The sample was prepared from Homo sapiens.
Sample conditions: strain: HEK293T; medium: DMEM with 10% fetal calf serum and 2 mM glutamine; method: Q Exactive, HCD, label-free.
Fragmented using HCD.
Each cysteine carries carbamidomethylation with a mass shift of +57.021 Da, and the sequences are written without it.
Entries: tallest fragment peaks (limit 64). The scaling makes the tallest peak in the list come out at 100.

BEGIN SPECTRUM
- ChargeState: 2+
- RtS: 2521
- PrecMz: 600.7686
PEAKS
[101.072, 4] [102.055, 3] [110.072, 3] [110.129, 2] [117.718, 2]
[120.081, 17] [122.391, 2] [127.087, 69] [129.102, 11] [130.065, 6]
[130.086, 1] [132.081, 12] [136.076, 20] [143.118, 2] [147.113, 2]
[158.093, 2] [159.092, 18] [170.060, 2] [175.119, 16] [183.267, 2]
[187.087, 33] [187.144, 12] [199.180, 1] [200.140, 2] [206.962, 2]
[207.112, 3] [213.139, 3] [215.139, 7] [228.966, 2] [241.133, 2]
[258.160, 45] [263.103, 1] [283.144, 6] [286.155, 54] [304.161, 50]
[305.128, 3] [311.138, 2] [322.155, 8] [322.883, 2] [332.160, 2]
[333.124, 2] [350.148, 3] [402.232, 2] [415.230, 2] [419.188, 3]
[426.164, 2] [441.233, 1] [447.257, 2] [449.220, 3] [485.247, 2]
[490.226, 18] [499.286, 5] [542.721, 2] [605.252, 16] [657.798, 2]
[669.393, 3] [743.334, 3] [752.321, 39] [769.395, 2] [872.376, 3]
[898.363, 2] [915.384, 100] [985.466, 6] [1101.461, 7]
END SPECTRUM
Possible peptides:
1. VWYFDADER, 0.99
Modifications: none
Monoisotopic mass: 1199.5247 Da
Error: -1.7 ppm
Bonds covered: 8 of 8
From protein: Egl nine homolog 1 (EGLN1, Q9GZT9)
Residues: 388-396
Taxon: Homo sapiens
Observed mass: 1199.523 Da
Explained peaks:
* 102.055 = imm E
* 120.081 = imm F
* 136.076 = imm Y
* 158.093 = y(1)-NH3
* 159.092 = imm W
* 175.119 = y(1)
* 258.160 = a(2)
* 263.103 = int FD
* 283.144 = int YF-CO
* 286.155 = b(2)
* 304.161 = y(2)
* 311.138 = int YF
* 322.155 = int WY-CO
* 350.148 = int WY
* 419.188 = y(3)
* 426.164 = int YFD
* 449.220 = b(3)
* 490.226 = y(4)
* 542.721 = y(8)-NH3++
* 605.252 = y(5)
* 752.321 = y(6)
* 898.363 = y(7)-NH3
* 915.384 = y(7)
* 1101.461 = y(8)